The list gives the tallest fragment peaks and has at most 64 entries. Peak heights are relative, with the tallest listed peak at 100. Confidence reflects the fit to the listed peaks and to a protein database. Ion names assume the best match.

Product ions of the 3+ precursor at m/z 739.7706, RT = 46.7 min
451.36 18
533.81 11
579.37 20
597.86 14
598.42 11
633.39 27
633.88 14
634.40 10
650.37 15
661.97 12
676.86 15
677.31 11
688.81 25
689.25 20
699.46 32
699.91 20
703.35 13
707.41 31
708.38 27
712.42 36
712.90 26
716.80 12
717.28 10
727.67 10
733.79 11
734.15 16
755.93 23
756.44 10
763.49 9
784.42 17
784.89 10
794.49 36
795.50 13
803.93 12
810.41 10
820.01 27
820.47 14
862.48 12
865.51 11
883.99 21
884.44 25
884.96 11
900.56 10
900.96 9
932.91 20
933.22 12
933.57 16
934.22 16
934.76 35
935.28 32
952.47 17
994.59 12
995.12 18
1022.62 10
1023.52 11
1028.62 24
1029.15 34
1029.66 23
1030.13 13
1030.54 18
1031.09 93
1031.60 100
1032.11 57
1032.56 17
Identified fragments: y1 = 451.36, y2 = 579.37, b6++ = 633.88, b10++ = 820.01, b11++ = 883.99, y11++ = 900.56
Candidate peptides:
* [+304.2071]-IPFAK[+304.2071]TGEGEQK[+304.2071] (40%)

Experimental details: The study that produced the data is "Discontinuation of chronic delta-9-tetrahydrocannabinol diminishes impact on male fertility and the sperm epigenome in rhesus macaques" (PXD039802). The sample material stems from Macaca mulatta. Enzyme: trypsin. Recorded on Orbitrap Fusion. The fragment scans are low resolution (about ±0.5 m/z).